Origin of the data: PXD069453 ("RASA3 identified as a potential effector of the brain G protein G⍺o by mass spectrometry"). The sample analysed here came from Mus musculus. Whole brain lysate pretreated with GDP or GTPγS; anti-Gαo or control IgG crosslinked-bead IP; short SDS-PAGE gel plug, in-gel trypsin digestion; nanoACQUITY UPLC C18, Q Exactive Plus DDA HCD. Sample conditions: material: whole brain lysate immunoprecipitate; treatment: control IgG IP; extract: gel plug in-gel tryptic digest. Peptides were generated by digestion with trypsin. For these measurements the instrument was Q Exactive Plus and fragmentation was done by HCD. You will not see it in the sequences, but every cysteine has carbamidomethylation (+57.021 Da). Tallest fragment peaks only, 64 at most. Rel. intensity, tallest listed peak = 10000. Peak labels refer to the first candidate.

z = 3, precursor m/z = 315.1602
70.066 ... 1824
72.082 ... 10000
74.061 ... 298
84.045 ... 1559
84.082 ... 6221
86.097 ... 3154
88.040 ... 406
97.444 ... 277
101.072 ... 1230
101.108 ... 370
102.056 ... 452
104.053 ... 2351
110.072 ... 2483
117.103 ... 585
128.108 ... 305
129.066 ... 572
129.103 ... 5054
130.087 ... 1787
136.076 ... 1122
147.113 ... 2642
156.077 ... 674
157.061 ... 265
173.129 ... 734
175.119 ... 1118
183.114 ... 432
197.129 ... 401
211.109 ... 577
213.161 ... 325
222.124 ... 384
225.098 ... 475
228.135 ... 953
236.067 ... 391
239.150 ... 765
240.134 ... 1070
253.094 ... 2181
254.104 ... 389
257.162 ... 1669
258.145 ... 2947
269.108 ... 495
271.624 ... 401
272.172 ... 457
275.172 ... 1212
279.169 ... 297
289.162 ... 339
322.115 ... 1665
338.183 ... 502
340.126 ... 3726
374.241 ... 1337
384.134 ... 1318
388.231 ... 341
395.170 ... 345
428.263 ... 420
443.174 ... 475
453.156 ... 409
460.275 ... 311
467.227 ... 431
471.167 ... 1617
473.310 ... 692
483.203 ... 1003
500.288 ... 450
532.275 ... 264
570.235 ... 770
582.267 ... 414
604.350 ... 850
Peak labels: {"imm. V": 72.082, "y1 2+": 74.061, "imm. Q-NH3": 84.045, "imm. K-NH3": 84.082, "imm. D": 88.040, "imm. Q": 101.072, "imm. K": 101.108, "imm. M": 104.053, "imm. H": 110.072, "y1-H2O": 129.103, "y1-NH3": 130.087, "y1": 147.113, "int. DH-CO": 225.098, "int. VQ": 228.135, "int. DH": 253.094, "y2-H2O": 257.162, "y2-NH3": 258.145, "int. HM": 269.108, "y2": 275.172, "b3-H2O": 322.115, "b3": 340.126, "y3": 374.241, "int. DHM": 384.134, "a4": 443.174, "b4-H2O": 453.156, "b4": 471.167, "y4": 473.310, "int. DHMV": 483.203, "b5": 570.235, "y5": 604.350}
Proposed sequence: SDHMVVQK
Confidence in the match: confident, 99%
Theoretical neutral mass: 942.4593 Da; Precursor mass error: -0.6 ppm; Share of listed intensity explained: 74%; Cleavages seen: 5 of 7; Protein match: AP-3 complex subunit beta-2 (Ap3b2, Q9JME5); Organism: Mus musculus; Neutral mass: 942.459 Da; Order taken from the database: S1-H3